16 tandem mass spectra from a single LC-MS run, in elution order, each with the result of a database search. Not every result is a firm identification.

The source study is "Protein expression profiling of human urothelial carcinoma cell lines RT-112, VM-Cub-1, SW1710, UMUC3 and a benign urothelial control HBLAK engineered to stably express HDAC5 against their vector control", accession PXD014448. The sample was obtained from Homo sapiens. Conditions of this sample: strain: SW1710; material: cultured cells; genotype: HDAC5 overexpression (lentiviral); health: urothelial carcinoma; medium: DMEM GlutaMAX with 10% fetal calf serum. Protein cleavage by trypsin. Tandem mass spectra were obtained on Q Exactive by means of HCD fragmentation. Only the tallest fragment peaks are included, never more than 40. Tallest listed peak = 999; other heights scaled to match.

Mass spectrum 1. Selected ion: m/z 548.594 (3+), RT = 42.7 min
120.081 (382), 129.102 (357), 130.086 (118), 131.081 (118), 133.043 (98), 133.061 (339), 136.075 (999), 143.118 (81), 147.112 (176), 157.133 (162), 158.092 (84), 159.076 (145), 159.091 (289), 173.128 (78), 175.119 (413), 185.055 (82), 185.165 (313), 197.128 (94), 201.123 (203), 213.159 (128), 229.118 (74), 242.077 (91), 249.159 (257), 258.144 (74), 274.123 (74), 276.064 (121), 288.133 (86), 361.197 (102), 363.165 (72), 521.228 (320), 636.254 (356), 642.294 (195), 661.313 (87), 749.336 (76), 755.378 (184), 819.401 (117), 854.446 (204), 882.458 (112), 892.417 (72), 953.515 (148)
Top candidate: DC(cam)GATWVVLGH(cam)SER, probability 0.35; else other, probability 0.65
Explained peaks:
* 133.043 = imm C(cam)
* 158.092 = y1-NH3
* 159.091 = imm W
* 175.119 = y1
* 276.064 = b2
* 642.294 = y5
* 755.378 = y6
* 854.446 = y7
* 953.515 = y8

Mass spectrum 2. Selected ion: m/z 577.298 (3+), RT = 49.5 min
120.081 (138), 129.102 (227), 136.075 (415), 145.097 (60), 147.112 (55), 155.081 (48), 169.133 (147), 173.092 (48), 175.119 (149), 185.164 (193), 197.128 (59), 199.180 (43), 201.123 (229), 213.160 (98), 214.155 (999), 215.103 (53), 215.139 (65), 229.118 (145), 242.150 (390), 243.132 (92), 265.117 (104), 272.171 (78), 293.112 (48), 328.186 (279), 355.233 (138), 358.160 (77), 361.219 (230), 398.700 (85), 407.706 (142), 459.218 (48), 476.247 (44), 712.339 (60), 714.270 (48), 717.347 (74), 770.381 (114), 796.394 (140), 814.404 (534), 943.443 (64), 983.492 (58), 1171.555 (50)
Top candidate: LQM(ox)AEKLGAAAGFNYK isolated at M+2, probability 0.40; else other, probability 0.60
Explained peaks:
* 120.081 = imm F
* 129.102 = y1-H2O
* 136.075 = imm Y
* 147.112 = y1
* 214.155 = a2
* 242.150 = b2
* 717.347 = b6
* 770.381 = y7

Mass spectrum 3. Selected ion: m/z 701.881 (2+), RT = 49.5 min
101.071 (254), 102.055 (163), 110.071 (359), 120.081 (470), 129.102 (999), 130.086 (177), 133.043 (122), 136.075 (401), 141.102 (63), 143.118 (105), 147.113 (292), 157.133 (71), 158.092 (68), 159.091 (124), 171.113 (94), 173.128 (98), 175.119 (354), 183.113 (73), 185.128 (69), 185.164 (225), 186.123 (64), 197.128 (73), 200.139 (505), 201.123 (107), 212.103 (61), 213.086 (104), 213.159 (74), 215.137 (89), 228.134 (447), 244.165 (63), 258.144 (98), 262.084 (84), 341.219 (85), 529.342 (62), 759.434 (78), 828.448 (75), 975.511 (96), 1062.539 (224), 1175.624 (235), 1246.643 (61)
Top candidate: (cam)-VALSSETEVALAR, probability 0.65; else other, probability 0.35
Explained peaks:
* 102.055 = imm E
* 129.102 = a1
* 143.118 = int(VA-CO)
* 157.133 = int(AL-CO)
* 158.092 = y1-NH3
* 171.113 = int(VA)
* 173.128 = int(LS-CO)
* 175.119 = y1
* 183.113 = int(LS-H2O)
* 185.128 = int(AL)
* 200.139 = a2
* 201.123 = int(LS)
* 228.134 = b2
* 341.219 = b3
* 529.342 = y5
* 759.434 = y7
* 975.511 = y9
* 1062.539 = y10
* 1175.624 = y11

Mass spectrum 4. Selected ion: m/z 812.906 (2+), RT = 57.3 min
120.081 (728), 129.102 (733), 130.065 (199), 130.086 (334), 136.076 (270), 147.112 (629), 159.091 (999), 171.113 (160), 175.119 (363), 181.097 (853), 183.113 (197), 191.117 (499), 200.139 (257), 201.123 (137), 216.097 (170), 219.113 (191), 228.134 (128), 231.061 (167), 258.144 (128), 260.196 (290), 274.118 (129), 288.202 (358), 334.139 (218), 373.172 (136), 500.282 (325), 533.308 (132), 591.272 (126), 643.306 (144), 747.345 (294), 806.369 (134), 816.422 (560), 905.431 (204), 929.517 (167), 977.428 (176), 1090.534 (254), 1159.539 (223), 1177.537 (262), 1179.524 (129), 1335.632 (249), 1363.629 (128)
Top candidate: not identified

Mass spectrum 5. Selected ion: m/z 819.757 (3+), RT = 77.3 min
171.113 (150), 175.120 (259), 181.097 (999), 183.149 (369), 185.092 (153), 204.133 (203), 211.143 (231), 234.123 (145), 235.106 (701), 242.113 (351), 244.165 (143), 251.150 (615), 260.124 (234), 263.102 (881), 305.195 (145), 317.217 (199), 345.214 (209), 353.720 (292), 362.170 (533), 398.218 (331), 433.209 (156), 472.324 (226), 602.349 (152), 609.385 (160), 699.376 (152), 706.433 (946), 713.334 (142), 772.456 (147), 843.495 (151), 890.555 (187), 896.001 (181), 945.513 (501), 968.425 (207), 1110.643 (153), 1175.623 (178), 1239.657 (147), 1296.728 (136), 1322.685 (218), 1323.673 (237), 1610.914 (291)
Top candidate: HLFLFEMSLVFSKEVKDSSGR isolated at M+1, probability 0.25; else other, probability 0.75
Explained peaks:
* 175.120 = y1
* 251.150 = b2
* 398.218 = b3
* 1239.657 = y11

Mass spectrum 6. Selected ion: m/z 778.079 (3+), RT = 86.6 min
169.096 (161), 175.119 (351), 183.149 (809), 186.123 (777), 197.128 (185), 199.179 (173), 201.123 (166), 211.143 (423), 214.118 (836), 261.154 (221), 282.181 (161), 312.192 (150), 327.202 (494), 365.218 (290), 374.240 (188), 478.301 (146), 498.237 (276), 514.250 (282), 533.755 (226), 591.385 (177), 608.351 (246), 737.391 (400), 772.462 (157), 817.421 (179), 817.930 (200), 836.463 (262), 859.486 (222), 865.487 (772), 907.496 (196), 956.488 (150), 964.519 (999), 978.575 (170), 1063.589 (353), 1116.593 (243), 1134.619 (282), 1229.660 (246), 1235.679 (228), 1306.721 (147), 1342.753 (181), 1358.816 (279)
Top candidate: HNYVRKVAETAVQLFISGD(cam)K, probability 0.15; else HNYVRKVAETAVQLFISGDK(cam), probability 0.15; else other, probability 0.70
The peaks do not settle the modification site.
Explained peaks (first sequence):
* 514.250 = b4
* 836.463 = y7
* 964.519 = y8
* 1063.589 = y9
* 1134.619 = y10
* 1235.679 = y11

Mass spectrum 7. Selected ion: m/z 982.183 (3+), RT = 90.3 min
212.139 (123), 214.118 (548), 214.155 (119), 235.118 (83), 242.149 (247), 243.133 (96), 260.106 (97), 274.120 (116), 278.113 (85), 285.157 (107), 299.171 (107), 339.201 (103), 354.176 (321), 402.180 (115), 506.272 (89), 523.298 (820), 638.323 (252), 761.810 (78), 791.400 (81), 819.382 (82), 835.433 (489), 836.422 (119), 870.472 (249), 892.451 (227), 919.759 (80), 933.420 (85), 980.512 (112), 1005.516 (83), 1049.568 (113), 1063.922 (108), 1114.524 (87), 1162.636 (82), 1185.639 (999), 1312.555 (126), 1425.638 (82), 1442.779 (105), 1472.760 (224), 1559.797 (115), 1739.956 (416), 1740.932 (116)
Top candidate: NVASVC(cam)LQIGYPTVASVPHSIIN(deam)GYKR, probability 0.90
Bond coverage: 8 of 26 | Protein match: Large ribosomal subunit protein uL10 (RPLP0, P05388)
Explained peaks:
* 214.118 = b2
* 214.155 = int(LQ-CO)
* 235.118 = int(PH)
* 242.149 = int(LQ)
* 260.106 = int(VC(cam))
* 274.120 = int(C(cam)L)
* 285.157 = b3
* 299.171 = int(QIG)
* 354.176 = b4-H2O
* 402.180 = int(C(cam)LQ)
* 506.272 = y4-NH3
* 523.298 = y4
* 638.323 = y5
* 870.472 = y16++
* 980.512 = y18++
* 1185.639 = y10
* 1442.779 = y13
* 1739.956 = y16

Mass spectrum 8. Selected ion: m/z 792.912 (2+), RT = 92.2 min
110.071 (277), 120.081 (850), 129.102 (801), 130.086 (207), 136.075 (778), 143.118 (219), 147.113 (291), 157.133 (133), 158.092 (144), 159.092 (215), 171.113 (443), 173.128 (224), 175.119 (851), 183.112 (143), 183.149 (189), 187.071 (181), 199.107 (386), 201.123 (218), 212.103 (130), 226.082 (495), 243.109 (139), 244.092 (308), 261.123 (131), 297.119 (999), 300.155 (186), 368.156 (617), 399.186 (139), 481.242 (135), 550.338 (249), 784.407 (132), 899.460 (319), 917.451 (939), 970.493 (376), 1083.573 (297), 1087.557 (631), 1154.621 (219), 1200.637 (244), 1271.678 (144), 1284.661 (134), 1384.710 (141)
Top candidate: unassigned

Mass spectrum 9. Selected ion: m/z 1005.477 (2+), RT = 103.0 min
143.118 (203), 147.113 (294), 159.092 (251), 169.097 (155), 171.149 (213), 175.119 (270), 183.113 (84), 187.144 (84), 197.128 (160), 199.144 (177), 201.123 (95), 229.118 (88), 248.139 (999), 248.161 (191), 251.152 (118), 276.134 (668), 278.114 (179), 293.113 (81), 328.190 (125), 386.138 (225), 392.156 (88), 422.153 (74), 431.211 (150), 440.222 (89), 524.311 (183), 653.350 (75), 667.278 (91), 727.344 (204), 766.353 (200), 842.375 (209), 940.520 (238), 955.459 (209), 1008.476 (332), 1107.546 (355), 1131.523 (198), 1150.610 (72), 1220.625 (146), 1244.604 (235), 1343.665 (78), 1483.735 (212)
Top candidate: (cam)-AFYNNVLGEYEEYITK, probability 0.70; else other, probability 0.30
Explained peaks:
* 147.113 = y1
* 248.139 = a2
* 248.161 = y2
* 276.134 = b2
* 392.156 = int(YNN)
* 422.153 = int(EYE)
* 524.311 = y4
* 653.350 = y5
* 667.278 = b5
* 766.353 = b6
* 1131.523 = y9
* 1244.604 = y10
* 1343.665 = y11

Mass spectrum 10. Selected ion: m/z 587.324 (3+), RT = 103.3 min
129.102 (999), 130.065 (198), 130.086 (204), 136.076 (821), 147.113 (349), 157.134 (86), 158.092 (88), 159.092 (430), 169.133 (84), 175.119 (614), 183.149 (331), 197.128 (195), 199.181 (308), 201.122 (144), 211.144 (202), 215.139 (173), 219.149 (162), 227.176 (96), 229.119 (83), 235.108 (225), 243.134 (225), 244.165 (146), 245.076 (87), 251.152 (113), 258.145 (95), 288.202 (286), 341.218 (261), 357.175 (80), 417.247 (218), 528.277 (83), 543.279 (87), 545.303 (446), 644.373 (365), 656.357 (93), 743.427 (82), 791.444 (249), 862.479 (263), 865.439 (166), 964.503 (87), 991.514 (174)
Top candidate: (cam)-VKEEIIEAFVQELR, probability 0.70; else other, probability 0.30
Explained peaks:
* 129.102 = a1
* 158.092 = y1-NH3
* 175.119 = y1
* 199.181 = int(II-CO)
* 215.139 = int(EI-CO)
* 227.176 = int(II)
* 243.134 = int(EI)
* 258.145 = int(KE)
* 288.202 = y2
* 357.175 = int(VQE)
* 417.247 = y3
* 528.277 = y4-NH3
* 543.279 = b4
* 545.303 = y4
* 644.373 = y5
* 656.357 = b5
* 791.444 = y6
* 862.479 = y7
* 991.514 = y8

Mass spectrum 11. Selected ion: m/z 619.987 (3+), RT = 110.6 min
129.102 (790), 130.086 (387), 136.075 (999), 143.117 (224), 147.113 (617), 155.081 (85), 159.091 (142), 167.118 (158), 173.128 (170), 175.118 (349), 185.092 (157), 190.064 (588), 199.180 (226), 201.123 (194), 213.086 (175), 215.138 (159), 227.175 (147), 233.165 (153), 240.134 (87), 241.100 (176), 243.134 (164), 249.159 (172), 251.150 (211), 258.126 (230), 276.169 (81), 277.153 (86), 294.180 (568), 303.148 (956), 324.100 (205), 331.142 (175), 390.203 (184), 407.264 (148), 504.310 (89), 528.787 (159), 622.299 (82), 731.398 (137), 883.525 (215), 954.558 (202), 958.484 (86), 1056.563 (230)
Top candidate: (cam)-C(cam)IYC(cam)IHALSLYLFK, probability 0.40; else other, probability 0.60
Explained peaks:
* 129.102 = y1-H2O
* 130.086 = y1-NH3
* 136.075 = imm Y
* 147.113 = y1
* 173.128 = int(LS-CO)
* 190.064 = a1
* 201.123 = int(LS)
* 251.150 = int(IH)
* 276.169 = y2-H2O
* 277.153 = y2-NH3
* 294.180 = y2
* 303.148 = a2
* 324.100 = int(YC(cam))
* 331.142 = b2
* 407.264 = y3
* 883.525 = y7
* 954.558 = y8

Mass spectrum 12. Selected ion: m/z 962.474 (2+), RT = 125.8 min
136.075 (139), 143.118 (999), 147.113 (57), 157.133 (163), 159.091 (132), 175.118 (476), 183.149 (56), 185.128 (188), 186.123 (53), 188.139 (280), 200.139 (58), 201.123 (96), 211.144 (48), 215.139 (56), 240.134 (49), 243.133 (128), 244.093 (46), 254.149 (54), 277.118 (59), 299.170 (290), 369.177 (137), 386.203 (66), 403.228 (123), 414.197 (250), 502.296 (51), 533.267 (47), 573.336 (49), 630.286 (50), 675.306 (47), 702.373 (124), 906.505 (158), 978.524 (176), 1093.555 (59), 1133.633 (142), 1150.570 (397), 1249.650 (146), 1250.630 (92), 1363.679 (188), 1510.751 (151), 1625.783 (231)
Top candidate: (cam)-LQDFNVGDYIEAVLDR, probability 0.70; else other, probability 0.30
Explained peaks:
* 136.075 = imm Y
* 143.118 = a1
* 175.118 = y1
* 215.139 = int(IE-CO)
* 243.133 = int(IE)
* 244.093 = int(QD)
* 299.170 = b2
* 386.203 = a3
* 403.228 = y3
* 414.197 = b3
* 502.296 = y4
* 573.336 = y5
* 675.306 = b5
* 702.373 = y6
* 978.524 = y8
* 1093.555 = y9
* 1150.570 = y10
* 1249.650 = y11
* 1363.679 = y12
* 1510.751 = y13
* 1625.783 = y14

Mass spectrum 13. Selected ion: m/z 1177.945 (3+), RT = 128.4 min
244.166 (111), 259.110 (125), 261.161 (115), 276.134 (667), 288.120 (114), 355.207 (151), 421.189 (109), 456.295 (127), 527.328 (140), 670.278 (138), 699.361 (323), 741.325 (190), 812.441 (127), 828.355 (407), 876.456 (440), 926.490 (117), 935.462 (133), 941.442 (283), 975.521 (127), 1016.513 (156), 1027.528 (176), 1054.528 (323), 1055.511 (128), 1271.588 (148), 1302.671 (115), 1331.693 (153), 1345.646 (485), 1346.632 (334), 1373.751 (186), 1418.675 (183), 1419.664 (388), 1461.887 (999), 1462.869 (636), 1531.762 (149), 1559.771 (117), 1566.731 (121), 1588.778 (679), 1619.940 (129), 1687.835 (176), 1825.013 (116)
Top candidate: IFC(cam)LDGVKGDLLIDIGSGPTIYQLLSAC(cam)ESFK isolated at M+2, probability 0.90
Bond coverage: 10 of 31 | Protein match: Nicotinamide N-methyltransferase (NNMT, P40261)
Explained peaks:
* 261.161 = b2
* 421.189 = b3
* 670.278 = y5
* 741.325 = y6
* 828.355 = y7
* 941.442 = y8
* 1027.528 = b20-H2O++
* 1054.528 = y9
* 1331.693 = b12
* 1345.646 = y11
* 1559.771 = y13

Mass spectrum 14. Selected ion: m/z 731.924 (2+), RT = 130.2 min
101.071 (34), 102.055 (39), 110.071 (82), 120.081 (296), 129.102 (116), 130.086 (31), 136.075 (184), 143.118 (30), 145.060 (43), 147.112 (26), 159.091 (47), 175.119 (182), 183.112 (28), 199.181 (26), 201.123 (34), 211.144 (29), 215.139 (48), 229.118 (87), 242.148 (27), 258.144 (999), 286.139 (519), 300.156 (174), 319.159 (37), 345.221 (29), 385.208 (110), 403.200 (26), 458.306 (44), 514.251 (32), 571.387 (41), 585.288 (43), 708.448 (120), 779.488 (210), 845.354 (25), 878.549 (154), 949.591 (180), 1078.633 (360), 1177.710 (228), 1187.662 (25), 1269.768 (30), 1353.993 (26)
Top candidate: (cam)-DLVEAVAHILGIR, probability 0.65; else other, probability 0.35
Explained peaks:
* 102.055 = imm E
* 110.071 = imm H
* 145.060 = a1
* 175.119 = y1
* 201.123 = int(VE-CO)
* 229.118 = int(VE)
* 242.148 = int(AVA)
* 258.144 = a2
* 286.139 = b2
* 300.156 = int(VEA)
* 345.221 = y3
* 385.208 = b3
* 458.306 = y4
* 514.251 = b4
* 571.387 = y5
* 585.288 = b5
* 708.448 = y6
* 779.488 = y7
* 878.549 = y8
* 949.591 = y9
* 1078.633 = y10
* 1177.710 = y11

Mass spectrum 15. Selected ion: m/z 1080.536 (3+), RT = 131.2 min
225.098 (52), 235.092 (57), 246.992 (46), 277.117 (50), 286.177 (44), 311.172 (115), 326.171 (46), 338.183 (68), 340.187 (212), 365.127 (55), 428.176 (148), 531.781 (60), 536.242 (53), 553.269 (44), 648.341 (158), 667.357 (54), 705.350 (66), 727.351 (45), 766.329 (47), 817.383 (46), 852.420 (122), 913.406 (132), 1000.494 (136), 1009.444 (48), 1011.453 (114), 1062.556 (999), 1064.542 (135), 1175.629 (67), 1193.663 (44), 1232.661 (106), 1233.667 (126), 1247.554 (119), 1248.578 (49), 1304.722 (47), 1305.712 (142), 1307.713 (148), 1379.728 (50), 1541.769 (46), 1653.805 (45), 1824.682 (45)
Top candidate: QTSGATTEADWVPLELC(cam)FGIPLFSSELNR isolated at M+1, probability 0.90
Bond coverage: 7 of 28 | Protein match: Protein FAM91A1 (FAM91A1, Q658Y4)
Explained peaks:
* 340.187 = int(PLE)
* 365.127 = int(C(cam)FG)
* 428.176 = b5-NH3
* 531.781 = y9++
* 705.350 = y6
* 852.420 = y7
* 1062.556 = y9
* 1175.629 = y10
* 1232.661 = y11
* 1233.667 = y11 isotope
* 1247.554 = b12
* 1379.728 = y12

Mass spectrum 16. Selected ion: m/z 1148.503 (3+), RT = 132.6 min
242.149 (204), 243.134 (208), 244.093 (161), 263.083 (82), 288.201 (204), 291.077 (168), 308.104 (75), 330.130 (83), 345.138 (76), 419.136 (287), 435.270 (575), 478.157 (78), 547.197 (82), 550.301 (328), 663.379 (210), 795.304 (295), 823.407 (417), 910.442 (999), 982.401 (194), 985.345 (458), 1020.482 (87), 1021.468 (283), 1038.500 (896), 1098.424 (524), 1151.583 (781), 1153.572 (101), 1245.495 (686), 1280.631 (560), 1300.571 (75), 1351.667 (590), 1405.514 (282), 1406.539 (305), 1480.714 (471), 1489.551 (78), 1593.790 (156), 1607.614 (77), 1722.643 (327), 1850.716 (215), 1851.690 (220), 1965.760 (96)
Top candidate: C(pyrocam)FQQDDAHIFC(cam)TTDQLEAEIQSC(cam)LDFLR, probability 0.75; else other, probability 0.25
Explained peaks:
* 242.149 = int(QL)
* 243.134 = int(LE)
* 244.093 = int(QD)
* 263.083 = a2
* 288.201 = y2
* 291.077 = b2
* 308.104 = int(FC(cam))
* 330.130 = int(EAE)
* 345.138 = int(TDQ)
* 419.136 = b3
* 435.270 = y3
* 478.157 = int(C(cam)TTD)
* 547.197 = b4
* 550.301 = y4
* 663.379 = y5
* 795.304 = b13-H2O++
* 823.407 = y6
* 910.442 = y7
* 982.401 = b16++
* 985.345 = b8
* 1020.482 = y8-H2O
* 1021.468 = y8-NH3
* 1038.500 = y8
* 1098.424 = b9
* 1151.583 = y9
* 1245.495 = b10
* 1280.631 = y10
* 1351.667 = y11
* 1405.514 = b11
* 1480.714 = y12
* 1489.551 = b12-NH3
* 1593.790 = y13
* 1607.614 = b13
* 1722.643 = b14
* 1850.716 = b15